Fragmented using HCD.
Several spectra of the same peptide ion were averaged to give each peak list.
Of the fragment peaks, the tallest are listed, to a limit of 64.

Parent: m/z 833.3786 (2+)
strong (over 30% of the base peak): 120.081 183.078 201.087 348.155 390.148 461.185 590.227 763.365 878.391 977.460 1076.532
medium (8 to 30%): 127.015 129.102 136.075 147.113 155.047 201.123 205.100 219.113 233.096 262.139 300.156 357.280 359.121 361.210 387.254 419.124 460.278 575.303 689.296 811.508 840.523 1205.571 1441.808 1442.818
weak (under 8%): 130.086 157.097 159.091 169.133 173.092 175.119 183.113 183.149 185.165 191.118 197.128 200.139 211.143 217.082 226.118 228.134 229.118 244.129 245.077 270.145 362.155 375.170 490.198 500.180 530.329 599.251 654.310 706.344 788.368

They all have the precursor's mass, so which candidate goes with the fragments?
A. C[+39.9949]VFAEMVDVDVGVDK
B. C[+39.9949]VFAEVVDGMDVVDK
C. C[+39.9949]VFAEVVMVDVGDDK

Option B. Counting the matched b and y ions gives 8 for A, 16 for B and 11 for C.

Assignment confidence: very strong
Annotation: immonium F (120.081), y1-H2O (129.102), y1-NH3 (130.086), y1 (147.113), AE-CO internal (173.092), AE-H2O internal (183.078), FA-CO internal (191.118), AE internal (201.087), EV-CO internal (201.123), FA internal (219.113), EV internal (229.118), y2-H2O (244.129), y2 (262.139), AEV internal (300.156), FAE internal (348.155), y3 (361.210), a3 (362.155), b3 (390.148), DGMD internal (419.124), y4 (460.278), b4 (461.185), y5 (575.303), b5 (590.227), b6 (689.296), y6 (706.344), y7 (763.365), b7 (788.368), y8 (878.391), y9 (977.460), y10 (1076.532), y11 (1205.571)